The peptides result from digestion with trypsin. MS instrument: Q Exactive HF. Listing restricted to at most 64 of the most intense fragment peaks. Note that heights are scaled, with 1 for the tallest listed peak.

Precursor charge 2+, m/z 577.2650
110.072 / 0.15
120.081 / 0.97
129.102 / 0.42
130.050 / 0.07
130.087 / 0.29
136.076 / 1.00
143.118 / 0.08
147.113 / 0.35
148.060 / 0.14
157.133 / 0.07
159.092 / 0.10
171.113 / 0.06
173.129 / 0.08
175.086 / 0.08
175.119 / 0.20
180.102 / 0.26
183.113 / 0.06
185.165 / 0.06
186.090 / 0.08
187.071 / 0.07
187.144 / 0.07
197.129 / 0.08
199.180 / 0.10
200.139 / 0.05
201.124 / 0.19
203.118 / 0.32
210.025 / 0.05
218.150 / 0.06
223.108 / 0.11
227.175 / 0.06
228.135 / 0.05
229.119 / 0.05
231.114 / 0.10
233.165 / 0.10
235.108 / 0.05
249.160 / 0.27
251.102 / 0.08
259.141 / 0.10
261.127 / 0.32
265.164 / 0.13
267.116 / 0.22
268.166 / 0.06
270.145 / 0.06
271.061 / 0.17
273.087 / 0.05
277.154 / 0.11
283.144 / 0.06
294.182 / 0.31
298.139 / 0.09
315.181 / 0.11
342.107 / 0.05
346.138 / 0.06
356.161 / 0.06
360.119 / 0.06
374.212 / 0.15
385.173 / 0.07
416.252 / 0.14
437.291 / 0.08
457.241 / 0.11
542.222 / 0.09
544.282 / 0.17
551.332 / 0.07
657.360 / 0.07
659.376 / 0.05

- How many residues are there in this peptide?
  Peptide length = 9 residues.

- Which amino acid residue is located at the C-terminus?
  It is lysine (K).

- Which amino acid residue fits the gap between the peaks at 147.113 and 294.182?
  Gap 147.069: phenylalanine (F), residue mass 147.068.

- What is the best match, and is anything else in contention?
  {"M[Oxidation]FDSLSYFK": "99%"}

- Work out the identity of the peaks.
  immonium F (120.081) | y(1)-18 (129.102) | y(1)-17 (130.087) | immonium Y (136.076) | y(1) (147.113) | b(2)-64 (231.114) | a(2) (267.116) | y(2)-17 (277.154) | y(2) (294.182) | b(3)-64 (346.138) | y(3) (457.241) | y(4) (544.282) | y(5) (657.360)

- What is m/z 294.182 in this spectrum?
  The ion y(2) gives the peak at m/z 294.182; it corresponds to the last 2 residues (FK), charge 1+.

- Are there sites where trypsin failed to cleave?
  None were missed.

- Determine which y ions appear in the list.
  y1, y2, y3, y4 and y5.